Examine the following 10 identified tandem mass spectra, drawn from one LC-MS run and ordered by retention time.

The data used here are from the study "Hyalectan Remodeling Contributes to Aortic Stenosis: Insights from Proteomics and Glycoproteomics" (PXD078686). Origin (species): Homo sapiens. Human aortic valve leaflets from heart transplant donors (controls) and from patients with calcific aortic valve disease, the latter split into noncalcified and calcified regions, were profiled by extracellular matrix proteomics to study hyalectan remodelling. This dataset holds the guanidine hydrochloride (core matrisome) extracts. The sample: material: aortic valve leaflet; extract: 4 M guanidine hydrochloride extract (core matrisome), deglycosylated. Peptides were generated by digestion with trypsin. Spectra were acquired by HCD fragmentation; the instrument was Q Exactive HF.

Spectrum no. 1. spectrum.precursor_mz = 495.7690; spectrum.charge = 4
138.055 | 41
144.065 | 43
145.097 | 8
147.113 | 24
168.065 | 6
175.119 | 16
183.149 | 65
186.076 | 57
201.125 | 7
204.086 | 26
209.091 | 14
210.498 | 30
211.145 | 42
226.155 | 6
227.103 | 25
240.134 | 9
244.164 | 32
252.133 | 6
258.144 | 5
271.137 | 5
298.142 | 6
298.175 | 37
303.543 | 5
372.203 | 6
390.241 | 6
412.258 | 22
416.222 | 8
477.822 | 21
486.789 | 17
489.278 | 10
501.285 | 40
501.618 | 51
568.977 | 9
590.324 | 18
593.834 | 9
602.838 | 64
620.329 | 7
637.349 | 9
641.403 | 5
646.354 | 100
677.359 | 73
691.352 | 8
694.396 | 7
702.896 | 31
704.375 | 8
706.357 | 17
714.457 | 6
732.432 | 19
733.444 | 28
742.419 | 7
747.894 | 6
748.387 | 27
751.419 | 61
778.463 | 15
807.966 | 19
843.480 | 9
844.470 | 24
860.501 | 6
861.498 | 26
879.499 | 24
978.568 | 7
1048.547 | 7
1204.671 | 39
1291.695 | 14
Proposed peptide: IPLSPEVTHTKPAPK + O-linked sugar of composition HexNAc1Hex1 (+365.132 Da) (site open)
ID confidence: strong, 90%
Peak assignments: [(147.113, "y1 +K"), (244.164, "y2 +P"), (412.258, "y4 +PA"), (641.403, "y6 +TK"), (778.463, "y7 +H"), (879.499, "y8 +T"), (978.568, "y9 +V"), (1204.671, "y11 +PE"), (602.838, "y11(2+)"), (1291.695, "y12 +S"), (646.354, "y12(2+)"), (702.896, "y13(2+) +L"), (751.419, "y14(2+) +P"), (501.285, "y14(3+)"), (211.145, "b2 +IP"), (637.349, "b6"), (226.155, "y2-H2O"), (298.175, "y3-NH3"), (861.498, "y8-H2O"), (694.396, "y13-NH3(2+)"), (742.419, "y14-H2O(2+)"), (593.834, "b11-NH3(2+)"), (183.149, "a2"), (138.055, "oxonium HexNAc fragment"), (144.065, "oxonium HexNAc fragment"), (168.065, "oxonium HexNAc-2H2O"), (186.076, "oxonium HexNAc-H2O"), (204.086, "oxonium HexNAc"), (807.966, "Y0(2+)"), (201.125, "LS internal"), (209.091, "PE-H2O internal"), (227.103, "PE internal"), (501.618, "y14(3+) 13C")]

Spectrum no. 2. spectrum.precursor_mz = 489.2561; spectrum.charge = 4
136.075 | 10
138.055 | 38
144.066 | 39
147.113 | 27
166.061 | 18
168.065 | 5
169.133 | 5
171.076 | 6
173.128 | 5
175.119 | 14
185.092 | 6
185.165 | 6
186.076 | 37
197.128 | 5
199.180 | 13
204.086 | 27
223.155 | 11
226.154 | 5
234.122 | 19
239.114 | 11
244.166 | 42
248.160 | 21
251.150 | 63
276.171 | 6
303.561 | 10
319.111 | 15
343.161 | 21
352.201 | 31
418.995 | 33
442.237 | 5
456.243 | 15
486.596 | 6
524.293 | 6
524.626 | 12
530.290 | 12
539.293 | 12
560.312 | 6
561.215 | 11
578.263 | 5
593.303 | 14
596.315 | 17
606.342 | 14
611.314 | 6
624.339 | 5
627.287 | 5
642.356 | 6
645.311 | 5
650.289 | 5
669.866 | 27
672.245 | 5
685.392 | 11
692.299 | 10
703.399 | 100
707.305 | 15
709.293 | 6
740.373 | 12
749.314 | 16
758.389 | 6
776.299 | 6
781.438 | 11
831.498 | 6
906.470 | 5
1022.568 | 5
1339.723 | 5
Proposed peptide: LHTTSAFKPSSAITK and O-linked sugar of composition HexNAc1Hex1 (+365.132 Da), position not fixed by the fragments
ID confidence: strong, 90%
Peak assignments: [(147.113, "y1 +K"), (248.160, "y2 +T"), (606.342, "y6"), (703.399, "y7 +P"), (831.498, "y8 +K"), (669.866, "y13(2+)"), (251.150, "b2 +LH"), (352.201, "b3 +T"), (611.314, "b6 +TSA"), (758.389, "b7 +F"), (685.392, "y7-H2O"), (560.312, "y11-NH3(2+)"), (593.303, "b6-H2O"), (740.373, "b7-H2O"), (223.155, "a2"), (138.055, "oxonium HexNAc fragment"), (144.066, "oxonium HexNAc fragment"), (168.065, "oxonium HexNAc-2H2O"), (186.076, "oxonium HexNAc-H2O"), (204.086, "oxonium HexNAc"), (530.290, "Y0(3+)"), (185.092, "PS internal"), (226.154, "KP internal"), (239.114, "HT internal"), (276.171, "FK internal"), (343.161, "PSSA internal"), (456.243, "PSSAI internal")]

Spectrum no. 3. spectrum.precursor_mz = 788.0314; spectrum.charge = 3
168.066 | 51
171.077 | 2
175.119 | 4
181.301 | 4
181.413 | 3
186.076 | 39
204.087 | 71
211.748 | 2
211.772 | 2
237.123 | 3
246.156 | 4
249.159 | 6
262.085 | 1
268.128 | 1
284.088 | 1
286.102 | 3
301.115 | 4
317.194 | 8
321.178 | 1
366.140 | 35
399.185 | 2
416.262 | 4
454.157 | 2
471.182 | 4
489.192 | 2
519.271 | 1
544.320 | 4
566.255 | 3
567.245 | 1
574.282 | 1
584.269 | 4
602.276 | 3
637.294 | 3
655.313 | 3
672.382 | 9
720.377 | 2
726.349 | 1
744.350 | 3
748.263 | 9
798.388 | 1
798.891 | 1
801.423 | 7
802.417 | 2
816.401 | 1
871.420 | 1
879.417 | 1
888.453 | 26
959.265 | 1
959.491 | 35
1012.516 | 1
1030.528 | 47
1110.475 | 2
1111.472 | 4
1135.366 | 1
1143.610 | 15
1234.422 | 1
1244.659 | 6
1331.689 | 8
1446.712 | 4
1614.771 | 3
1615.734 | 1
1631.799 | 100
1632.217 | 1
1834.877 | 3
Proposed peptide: GQDSTIAASEQQVAAR plus O-linked sugar of composition HexNAc2Hex2 (+730.264 Da), site not determined
ID confidence: strong, 90%
Peak assignments: [(175.119, "y1 +R"), (246.156, "y2 +A"), (317.194, "y3 +A"), (416.262, "y4 +V"), (544.320, "y5 +Q"), (672.382, "y6 +Q"), (801.423, "y7 +E"), (888.453, "y8 +S"), (959.491, "y9 +A"), (1030.528, "y10 +A"), (1143.610, "y11 +I"), (1244.659, "y12 +T"), (1331.689, "y13 +S"), (1446.712, "y14 +D"), (301.115, "b3 +GQD"), (489.192, "b5 +ST"), (602.276, "b6 +I"), (744.350, "b8 +AA"), (871.420, "y8-NH3"), (1012.516, "y10-H2O"), (284.088, "b3-NH3"), (471.182, "b5-H2O"), (584.269, "b6-H2O"), (574.282, "a6"), (168.066, "oxonium HexNAc-2H2O"), (186.076, "oxonium HexNAc-H2O"), (204.087, "oxonium HexNAc"), (366.140, "oxonium HexHexNAc"), (816.401, "Y0(2+)"), (1631.799, "Y0"), (1834.877, "Y1")]

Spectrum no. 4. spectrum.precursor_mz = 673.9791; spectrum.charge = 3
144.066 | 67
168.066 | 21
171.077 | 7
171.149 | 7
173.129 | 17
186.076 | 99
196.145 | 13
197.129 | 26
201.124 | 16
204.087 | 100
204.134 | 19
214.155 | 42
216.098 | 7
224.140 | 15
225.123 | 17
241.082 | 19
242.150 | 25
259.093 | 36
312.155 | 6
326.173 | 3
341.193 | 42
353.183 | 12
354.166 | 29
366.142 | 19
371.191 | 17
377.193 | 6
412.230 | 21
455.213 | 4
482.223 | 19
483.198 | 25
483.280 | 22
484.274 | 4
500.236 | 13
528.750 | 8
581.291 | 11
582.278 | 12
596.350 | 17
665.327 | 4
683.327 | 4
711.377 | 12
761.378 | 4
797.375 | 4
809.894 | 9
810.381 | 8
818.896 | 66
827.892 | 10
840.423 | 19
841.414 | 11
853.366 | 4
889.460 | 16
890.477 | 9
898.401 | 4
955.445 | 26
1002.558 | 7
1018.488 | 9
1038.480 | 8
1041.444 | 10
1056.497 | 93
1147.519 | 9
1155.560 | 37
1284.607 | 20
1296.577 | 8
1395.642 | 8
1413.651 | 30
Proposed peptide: QLEEVT(O-HexNAc1Hex1)DEDIAAHGK
ID confidence: strong, 90%
Molecular formula: C83H134N20O38
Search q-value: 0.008
Peak assignments: [(204.134, "y2 +GK"), (341.193, "y3 +H"), (412.230, "y4 +A"), (596.350, "y6 +IA"), (711.377, "y7 +D"), (840.423, "y8 +E"), (955.445, "y9 +D"), (1056.497, "y10 +T"), (528.750, "y10(2+)"), (1155.560, "y11 +V"), (1284.607, "y12 +E"), (1413.651, "y13 +E"), (242.150, "b2 +QL"), (371.191, "b3 +E"), (500.236, "b4 +E"), (1038.480, "y10-H2O"), (1395.642, "y13-H2O"), (224.140, "b2-H2O"), (225.123, "b2-NH3"), (353.183, "b3-H2O"), (354.166, "b3-NH3"), (482.223, "b4-H2O"), (581.291, "b5-H2O"), (582.278, "b5-NH3"), (683.327, "b6-NH3"), (797.375, "b7-H2O"), (1041.444, "b9-H2O"), (214.155, "a2"), (144.066, "oxonium HexNAc fragment"), (168.066, "oxonium HexNAc-2H2O"), (186.076, "oxonium HexNAc-H2O"), (204.087, "oxonium HexNAc"), (366.142, "oxonium HexHexNAc"), (827.892, "Y0(2+)"), (173.129, "VT-CO internal"), (201.124, "VT internal"), (241.082, "EE-H2O internal"), (259.093, "EE internal")]

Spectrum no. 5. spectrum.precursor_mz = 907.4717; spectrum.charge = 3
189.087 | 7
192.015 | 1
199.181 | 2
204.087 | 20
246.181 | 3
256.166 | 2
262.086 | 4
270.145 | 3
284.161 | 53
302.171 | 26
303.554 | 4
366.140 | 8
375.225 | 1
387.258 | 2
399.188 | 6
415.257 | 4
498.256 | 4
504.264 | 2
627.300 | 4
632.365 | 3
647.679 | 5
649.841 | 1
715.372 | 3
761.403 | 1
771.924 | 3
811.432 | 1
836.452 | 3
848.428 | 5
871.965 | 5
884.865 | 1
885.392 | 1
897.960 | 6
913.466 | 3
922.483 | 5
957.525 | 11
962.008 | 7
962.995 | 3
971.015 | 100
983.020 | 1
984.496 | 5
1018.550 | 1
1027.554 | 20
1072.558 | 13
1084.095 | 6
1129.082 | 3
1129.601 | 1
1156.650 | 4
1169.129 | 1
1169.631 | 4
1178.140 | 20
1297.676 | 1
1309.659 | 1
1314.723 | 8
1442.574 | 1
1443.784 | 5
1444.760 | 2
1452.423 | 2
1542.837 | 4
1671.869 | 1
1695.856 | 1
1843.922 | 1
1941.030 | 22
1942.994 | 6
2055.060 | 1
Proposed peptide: STILPTAEVEGTKAPVEKEEVK, carrying O-linked sugar of composition HexNAc1Hex1 (+365.132 Da) at an undetermined site
ID confidence: strong, 90%
Peak assignments: [(246.181, "y2 +VK"), (375.225, "y3 +E"), (504.264, "y4 +E"), (632.365, "y5 +K"), (761.403, "y6 +E"), (957.525, "y8 +PV"), (1156.650, "y10 +KA"), (1314.723, "y12 +GT"), (1443.784, "y13 +E"), (1542.837, "y14 +V"), (771.924, "y14(2+)"), (1671.869, "y15 +E"), (836.452, "y15(2+)"), (871.965, "y16(2+) +A"), (922.483, "y17(2+) +T"), (1941.030, "y18 +P"), (971.015, "y18(2+)"), (1027.554, "y19(2+) +L"), (1084.095, "y20(2+) +I"), (189.087, "b2 +ST"), (302.171, "b3 +I"), (415.257, "b4 +L"), (913.466, "y17-H2O(2+)"), (962.008, "y18-H2O(2+)"), (1018.550, "y19-H2O(2+)"), (284.161, "b3-H2O"), (387.258, "a4"), (204.087, "oxonium HexNAc"), (366.140, "oxonium HexHexNAc"), (1178.140, "Y0(2+)"), (270.145, "PTA internal"), (399.188, "PTAE internal"), (498.256, "PTAEV internal"), (627.300, "PTAEVE internal")]

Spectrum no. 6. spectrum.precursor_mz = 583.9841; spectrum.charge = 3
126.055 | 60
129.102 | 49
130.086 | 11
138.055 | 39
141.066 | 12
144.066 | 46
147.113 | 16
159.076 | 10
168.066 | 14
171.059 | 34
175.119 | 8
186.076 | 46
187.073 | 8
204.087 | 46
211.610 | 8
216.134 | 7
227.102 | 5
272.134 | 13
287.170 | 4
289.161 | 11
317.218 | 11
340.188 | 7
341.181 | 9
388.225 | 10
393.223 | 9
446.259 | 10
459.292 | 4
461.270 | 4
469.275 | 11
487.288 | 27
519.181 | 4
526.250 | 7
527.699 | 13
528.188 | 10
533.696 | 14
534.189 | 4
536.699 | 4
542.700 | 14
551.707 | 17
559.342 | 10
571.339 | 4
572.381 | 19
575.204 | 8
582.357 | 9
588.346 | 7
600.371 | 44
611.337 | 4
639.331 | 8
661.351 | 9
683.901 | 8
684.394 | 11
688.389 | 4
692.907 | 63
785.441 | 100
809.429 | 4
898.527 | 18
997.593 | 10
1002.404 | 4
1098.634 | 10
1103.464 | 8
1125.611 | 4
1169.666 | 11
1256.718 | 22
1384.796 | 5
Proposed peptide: KSATVIPEIEGIK, carrying O-linked sugar of composition HexNAc1Hex1 (+365.132 Da) at an undetermined site
ID confidence: strong, 90%
Peak assignments: [(147.113, "y1 +K"), (317.218, "y3 +GI"), (446.259, "y4 +E"), (559.342, "y5 +I"), (688.389, "y6 +E"), (785.441, "y7 +P"), (393.223, "y7(2+)"), (898.527, "y8 +I"), (997.593, "y9 +V"), (1098.634, "y10 +T"), (1169.666, "y11 +A"), (1256.718, "y12 +S"), (216.134, "b2 +KS"), (287.170, "b3 +A"), (388.225, "b4 +T"), (487.288, "b5 +V"), (600.371, "b6 +I"), (1125.611, "b11"), (129.102, "y1-H2O"), (130.086, "y1-NH3"), (469.275, "b5-H2O"), (582.357, "b6-H2O"), (809.429, "b8-NH3"), (461.270, "b9-H2O(2+)"), (611.337, "b12-NH3(2+)"), (459.292, "a5"), (138.055, "oxonium HexNAc fragment"), (144.066, "oxonium HexNAc fragment"), (168.066, "oxonium HexNAc-2H2O"), (186.076, "oxonium HexNAc-H2O"), (204.087, "oxonium HexNAc"), (692.907, "Y0(2+)"), (1384.796, "Y0"), (141.066, "SA-H2O internal"), (159.076, "SA internal"), (187.073, "EG internal"), (227.102, "PE internal"), (340.188, "IPE internal"), (526.250, "PEIEG internal"), (639.331, "PEIEGI internal")]

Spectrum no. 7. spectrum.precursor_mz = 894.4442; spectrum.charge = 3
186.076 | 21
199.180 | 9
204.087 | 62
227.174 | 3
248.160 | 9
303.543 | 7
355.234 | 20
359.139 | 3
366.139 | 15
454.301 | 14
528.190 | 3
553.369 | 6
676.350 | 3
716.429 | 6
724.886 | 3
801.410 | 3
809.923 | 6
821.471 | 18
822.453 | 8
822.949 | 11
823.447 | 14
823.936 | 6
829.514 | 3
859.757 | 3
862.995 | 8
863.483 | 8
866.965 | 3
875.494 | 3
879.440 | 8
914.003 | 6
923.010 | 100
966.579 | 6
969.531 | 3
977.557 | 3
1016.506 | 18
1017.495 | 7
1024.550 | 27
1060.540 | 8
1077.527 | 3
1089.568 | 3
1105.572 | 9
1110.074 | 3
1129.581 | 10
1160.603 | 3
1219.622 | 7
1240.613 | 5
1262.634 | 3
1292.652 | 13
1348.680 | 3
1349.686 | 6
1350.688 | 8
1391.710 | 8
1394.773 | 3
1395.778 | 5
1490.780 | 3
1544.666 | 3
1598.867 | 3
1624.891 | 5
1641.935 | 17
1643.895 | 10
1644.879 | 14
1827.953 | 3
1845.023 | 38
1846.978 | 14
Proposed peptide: LLQVVYLHSNNITK plus an N-glycan near 1038 Da; its composition is open, taking the precursor as the M+1 isotope peak
ID confidence: strong, 90%
Peak assignments: [(248.160, "y2 +TK"), (1089.568, "y9"), (227.174, "b2 +LL"), (355.234, "b3 +Q"), (454.301, "b4 +V"), (553.369, "b5 +V"), (716.429, "b6 +Y"), (829.514, "b7 +L"), (966.579, "b8 +H"), (1394.773, "b12"), (199.180, "a2"), (186.076, "oxonium HexNAc-H2O"), (204.087, "oxonium HexNAc"), (366.139, "oxonium HexHexNAc"), (528.190, "oxonium Hex2HexNAc"), (821.471, "Y0(2+)"), (923.010, "Y1(2+)"), (1024.550, "Y2(2+)"), (1105.572, "Y3(2+)"), (1641.935, "Y0"), (1845.023, "Y1")]

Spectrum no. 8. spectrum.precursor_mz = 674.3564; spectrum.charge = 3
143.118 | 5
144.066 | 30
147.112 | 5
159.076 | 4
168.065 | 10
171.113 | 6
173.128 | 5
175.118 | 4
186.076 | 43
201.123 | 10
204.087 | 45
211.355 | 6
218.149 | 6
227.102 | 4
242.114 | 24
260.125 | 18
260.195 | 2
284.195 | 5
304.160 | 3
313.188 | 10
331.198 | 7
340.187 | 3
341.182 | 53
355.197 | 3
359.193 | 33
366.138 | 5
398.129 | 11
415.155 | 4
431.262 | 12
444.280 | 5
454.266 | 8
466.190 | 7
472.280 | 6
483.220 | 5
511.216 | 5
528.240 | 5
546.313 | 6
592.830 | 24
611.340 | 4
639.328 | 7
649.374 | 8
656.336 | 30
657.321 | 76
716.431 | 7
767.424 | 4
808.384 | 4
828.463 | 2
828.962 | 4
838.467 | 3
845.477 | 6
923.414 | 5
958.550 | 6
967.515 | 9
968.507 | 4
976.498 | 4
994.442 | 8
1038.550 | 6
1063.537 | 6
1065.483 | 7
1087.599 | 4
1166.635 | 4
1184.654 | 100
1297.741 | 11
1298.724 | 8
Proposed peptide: SATVIPEIEGIKAEAK and O-linked sugar of composition HexNAc1Hex1 (+365.132 Da), position not fixed by the fragments
ID confidence: strong, 90%
Peak assignments: [(147.112, "y1 +K"), (218.149, "y2 +A"), (716.431, "y7"), (845.477, "y8 +E"), (958.550, "y9 +I"), (1087.599, "y10 +E"), (1184.654, "y11 +P"), (592.830, "y11(2+)"), (1297.741, "y12 +I"), (649.374, "y12(2+)"), (159.076, "b2 +SA"), (260.125, "b3 +T"), (359.193, "b4 +V"), (472.280, "b5 +I"), (201.123, "y2-NH3"), (1166.635, "y11-H2O"), (242.114, "b3-H2O"), (341.182, "b4-H2O"), (454.266, "b5-H2O"), (611.340, "b12-NH3(2+)"), (331.198, "a4"), (444.280, "a5"), (144.066, "oxonium HexNAc fragment"), (168.065, "oxonium HexNAc-2H2O"), (186.076, "oxonium HexNAc-H2O"), (204.087, "oxonium HexNAc"), (366.138, "oxonium HexHexNAc"), (828.463, "Y0(2+)"), (143.118, "GI-CO internal"), (171.113, "GI internal"), (227.102, "PE internal"), (340.187, "IPE internal")]

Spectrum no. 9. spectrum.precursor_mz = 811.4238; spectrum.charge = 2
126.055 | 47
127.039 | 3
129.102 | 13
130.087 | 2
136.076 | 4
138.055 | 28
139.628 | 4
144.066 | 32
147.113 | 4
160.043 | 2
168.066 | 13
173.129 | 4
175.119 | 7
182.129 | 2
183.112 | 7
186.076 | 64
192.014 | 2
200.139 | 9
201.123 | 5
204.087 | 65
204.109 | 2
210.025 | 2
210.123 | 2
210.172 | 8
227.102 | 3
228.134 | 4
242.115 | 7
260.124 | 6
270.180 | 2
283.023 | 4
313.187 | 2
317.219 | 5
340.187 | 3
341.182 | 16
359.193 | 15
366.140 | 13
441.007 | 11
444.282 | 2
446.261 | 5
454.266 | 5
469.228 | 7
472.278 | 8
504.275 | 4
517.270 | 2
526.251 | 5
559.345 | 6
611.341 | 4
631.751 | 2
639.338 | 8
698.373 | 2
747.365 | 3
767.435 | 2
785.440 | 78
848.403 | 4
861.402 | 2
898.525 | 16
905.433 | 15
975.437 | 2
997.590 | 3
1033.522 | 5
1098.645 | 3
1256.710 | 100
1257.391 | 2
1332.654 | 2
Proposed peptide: SATVIPEIEGIK + O-linked sugar of composition HexNAc1Hex1 (+365.132 Da) (site open)
ID confidence: strong, 90%
Peak assignments: [(147.113, "y1 +K"), (317.219, "y3 +GI"), (446.261, "y4 +E"), (559.345, "y5 +I"), (785.440, "y7 +PE"), (898.525, "y8 +I"), (997.590, "y9 +V"), (1098.645, "y10 +T"), (260.124, "b3 +SAT"), (359.193, "b4 +V"), (472.278, "b5 +I"), (698.373, "b7 +PE"), (129.102, "y1-H2O"), (130.087, "y1-NH3"), (767.435, "y7-H2O"), (242.115, "b3-H2O"), (341.182, "b4-H2O"), (454.266, "b5-H2O"), (444.282, "a5"), (138.055, "oxonium HexNAc fragment"), (144.066, "oxonium HexNAc fragment"), (168.066, "oxonium HexNAc-2H2O"), (186.076, "oxonium HexNAc-H2O"), (204.087, "oxonium HexNAc"), (366.140, "oxonium HexHexNAc"), (1256.710, "Y0"), (173.129, "TV-CO internal"), (183.112, "TV-H2O internal"), (201.123, "TV internal"), (227.102, "PE internal"), (340.187, "IPE internal"), (469.228, "PEIE internal"), (526.251, "PEIEG internal"), (639.338, "PEIEGI internal")]

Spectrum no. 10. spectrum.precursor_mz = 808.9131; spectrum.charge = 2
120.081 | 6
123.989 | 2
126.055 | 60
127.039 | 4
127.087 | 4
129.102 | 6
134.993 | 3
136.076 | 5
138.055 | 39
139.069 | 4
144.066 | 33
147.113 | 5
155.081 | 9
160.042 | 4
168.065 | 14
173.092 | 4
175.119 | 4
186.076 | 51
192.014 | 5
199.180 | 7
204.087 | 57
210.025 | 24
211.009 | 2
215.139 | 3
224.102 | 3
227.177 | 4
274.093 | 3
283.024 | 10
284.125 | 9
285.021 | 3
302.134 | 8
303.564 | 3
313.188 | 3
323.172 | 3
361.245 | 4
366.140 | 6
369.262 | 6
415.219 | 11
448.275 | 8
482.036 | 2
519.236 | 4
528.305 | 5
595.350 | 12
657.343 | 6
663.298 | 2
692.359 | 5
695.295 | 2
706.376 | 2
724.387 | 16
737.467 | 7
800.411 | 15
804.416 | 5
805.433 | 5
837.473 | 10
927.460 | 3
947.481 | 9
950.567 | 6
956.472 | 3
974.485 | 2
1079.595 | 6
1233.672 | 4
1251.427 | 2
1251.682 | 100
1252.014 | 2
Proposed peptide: ATELIEFSTIK with O-linked sugar of composition HexNAc1Hex1 (+365.132 Da); the site is not settled
ID confidence: strong, 90%
Peak assignments: [(147.113, "y1 +K"), (361.245, "y3 +TI"), (448.275, "y4 +S"), (595.350, "y5 +F"), (724.387, "y6 +E"), (837.473, "y7 +I"), (950.567, "y8 +L"), (1079.595, "y9 +E"), (173.092, "b2 +AT"), (302.134, "b3 +E"), (415.219, "b4 +L"), (528.305, "b5 +I"), (657.343, "b6 +E"), (804.416, "b7 +F"), (129.102, "y1-H2O"), (706.376, "y6-H2O"), (155.081, "b2-H2O"), (284.125, "b3-H2O"), (974.485, "b9-H2O"), (138.055, "oxonium HexNAc fragment"), (144.066, "oxonium HexNAc fragment"), (168.065, "oxonium HexNAc-2H2O"), (186.076, "oxonium HexNAc-H2O"), (204.087, "oxonium HexNAc"), (366.140, "oxonium HexHexNAc"), (1251.682, "Y0"), (199.180, "LI-CO internal"), (215.139, "TI internal"), (227.177, "LI internal"), (120.081, "imm. F")]